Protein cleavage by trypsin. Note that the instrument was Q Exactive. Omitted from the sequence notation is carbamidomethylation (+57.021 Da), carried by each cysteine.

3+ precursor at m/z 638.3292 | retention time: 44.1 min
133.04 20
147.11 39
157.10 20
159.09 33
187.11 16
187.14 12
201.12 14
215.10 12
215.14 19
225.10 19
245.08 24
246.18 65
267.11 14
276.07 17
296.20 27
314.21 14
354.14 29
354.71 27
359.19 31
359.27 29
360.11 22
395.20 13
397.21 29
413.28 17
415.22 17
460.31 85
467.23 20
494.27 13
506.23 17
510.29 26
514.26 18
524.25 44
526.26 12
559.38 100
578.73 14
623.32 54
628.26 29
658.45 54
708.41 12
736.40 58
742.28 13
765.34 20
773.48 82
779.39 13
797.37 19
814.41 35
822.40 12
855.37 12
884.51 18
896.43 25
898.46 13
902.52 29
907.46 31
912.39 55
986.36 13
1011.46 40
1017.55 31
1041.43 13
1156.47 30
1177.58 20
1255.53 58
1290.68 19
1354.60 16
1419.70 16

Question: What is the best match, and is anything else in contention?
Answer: {"VGLSHELCDEDVVTIVK": "99%"}

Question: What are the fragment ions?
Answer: 559.38 (y5), 460.31 (y4), 773.48 (y7), 246.18 (y2), 736.40 (b7), 1255.53 (b11), 658.45 (y6), 623.32 (b6), 1011.46 (b9), 147.11 (y1), 1017.55 (y9), 907.46 (y16++), 359.27 (y3), 628.26 (b11++), 354.14 (internal SHE), 902.52 (y8), 296.20 (internal VTI-H2O), 896.43 (b8), 245.08 (internal DE), 360.11 (internal DED), 467.23 (internal LSHE), 133.04 (imm. C(cam)), 157.10 (b2), 1177.58 (y10), 215.14 (internal TI), 225.10 (internal SH), 884.51 (y8-H2O), 506.23 (b9++), 276.07 (internal CD), 415.22 (internal DVVT), 413.28 (internal VVTI), 1354.60 (b12), 1419.70 (y12), 187.11 (internal DV-CO), 314.21 (internal VTI), 201.12 (internal LS), 267.11 (internal HE), 494.27 (b5), 395.20 (internal GLSH), 187.14 (internal TI-CO), 708.41 (a7), 822.40 (y14++), 215.10 (internal DV)

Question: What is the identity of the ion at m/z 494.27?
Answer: That's b5 at m/z 494.27, in other words the first 5 residues (VGLSH), charge 1+.